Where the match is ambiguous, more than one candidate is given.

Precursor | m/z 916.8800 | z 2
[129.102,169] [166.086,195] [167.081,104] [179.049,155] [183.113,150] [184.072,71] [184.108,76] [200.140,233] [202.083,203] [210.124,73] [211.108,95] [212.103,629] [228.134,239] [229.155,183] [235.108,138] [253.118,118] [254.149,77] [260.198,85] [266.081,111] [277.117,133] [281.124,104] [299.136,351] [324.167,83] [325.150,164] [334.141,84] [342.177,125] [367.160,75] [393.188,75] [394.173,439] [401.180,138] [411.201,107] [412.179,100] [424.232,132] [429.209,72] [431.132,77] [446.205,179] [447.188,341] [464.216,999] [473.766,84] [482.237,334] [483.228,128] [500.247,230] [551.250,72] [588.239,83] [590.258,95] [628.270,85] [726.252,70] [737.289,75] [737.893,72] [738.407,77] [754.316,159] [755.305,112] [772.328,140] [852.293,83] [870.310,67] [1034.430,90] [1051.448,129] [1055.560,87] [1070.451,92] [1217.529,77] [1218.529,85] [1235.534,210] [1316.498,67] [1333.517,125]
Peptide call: QVNSAPS(ph)PSYNGSPNSF
P(correct): 65%
Close rivals: QVNSAPSPS(ph)YNGSPNSF (confidence 25%); QVNSAPSPSYNGS(ph)PNSF (confidence 10%)
Measured neutral mass: 1831.745 Da
Ions assigned for the leading candidate:
- y1 +F, 166.086
- y2 +S, 253.118
- y3 +N, 367.160
- y4 +P, 464.216
- y5 +S, 551.250
- y12, 1333.517
- b2 +QV, 228.134
- b3 +N, 342.177
- b4 +S, 429.209
- b5 +A, 500.247
- y2-H2O, 235.108
- y4-H2O, 446.205
- y4-NH3, 447.188
- y6-H2O, 590.258
- y10-H2O, 1051.448
- y12-H3PO4, 1235.534
- y12-NH3, 1316.498
- b2-H2O, 210.124
- b2-NH3, 211.108
- b3-H2O, 324.167
- b3-NH3, 325.150
- b4-H2O, 411.201
- b4-NH3, 412.179
- b5-H2O, 482.237
- a2, 200.140
- NS-H2O internal, 184.072
- PN-CO internal, 184.108
- NS internal, 202.083
- PN internal, 212.103
- SPN-H2O internal, 281.124
- SPN internal, 299.136
- PS(ph)PSYN internal, 726.252

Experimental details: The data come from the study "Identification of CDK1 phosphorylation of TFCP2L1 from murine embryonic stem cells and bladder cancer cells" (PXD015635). The study covers Homo sapiens and Mus musculus.